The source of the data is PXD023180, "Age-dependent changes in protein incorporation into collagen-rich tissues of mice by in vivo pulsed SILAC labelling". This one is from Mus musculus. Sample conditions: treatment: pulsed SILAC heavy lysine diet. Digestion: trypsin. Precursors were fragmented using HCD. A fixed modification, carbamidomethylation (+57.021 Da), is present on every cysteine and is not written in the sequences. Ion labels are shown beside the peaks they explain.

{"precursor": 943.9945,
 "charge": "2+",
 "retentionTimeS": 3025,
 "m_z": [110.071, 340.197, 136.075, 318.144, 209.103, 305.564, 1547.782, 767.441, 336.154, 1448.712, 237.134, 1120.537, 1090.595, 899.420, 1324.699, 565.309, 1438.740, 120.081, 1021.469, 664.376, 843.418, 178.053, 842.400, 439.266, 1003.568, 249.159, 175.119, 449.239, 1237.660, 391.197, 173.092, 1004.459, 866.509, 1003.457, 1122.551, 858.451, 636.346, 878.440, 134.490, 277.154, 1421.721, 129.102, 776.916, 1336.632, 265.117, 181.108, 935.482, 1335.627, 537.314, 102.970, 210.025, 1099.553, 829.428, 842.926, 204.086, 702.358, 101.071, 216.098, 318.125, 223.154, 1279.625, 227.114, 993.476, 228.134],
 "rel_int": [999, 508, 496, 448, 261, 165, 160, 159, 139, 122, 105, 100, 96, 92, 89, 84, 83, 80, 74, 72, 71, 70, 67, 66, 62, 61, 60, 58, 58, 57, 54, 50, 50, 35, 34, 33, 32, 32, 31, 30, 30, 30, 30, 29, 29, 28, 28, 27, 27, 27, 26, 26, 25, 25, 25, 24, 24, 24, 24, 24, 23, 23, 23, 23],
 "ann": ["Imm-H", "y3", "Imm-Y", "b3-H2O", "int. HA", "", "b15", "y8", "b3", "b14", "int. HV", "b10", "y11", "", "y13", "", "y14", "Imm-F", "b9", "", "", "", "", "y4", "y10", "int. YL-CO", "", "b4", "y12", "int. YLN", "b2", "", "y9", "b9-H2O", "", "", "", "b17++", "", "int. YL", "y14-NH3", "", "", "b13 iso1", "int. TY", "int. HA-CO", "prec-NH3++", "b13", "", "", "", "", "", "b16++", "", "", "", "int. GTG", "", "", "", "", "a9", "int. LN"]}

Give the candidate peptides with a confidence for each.
  ATYLNSFSHVGTGIVHAI, probability 0.99

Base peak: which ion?
The ion Imm-H accounts for m/z 110.071: the immonium ion of histidine.

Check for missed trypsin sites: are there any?
Missed sites: 0.

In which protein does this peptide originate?
Collagen alpha-2(VI) chain (Col6a2, Q02788), residues 923 to 940.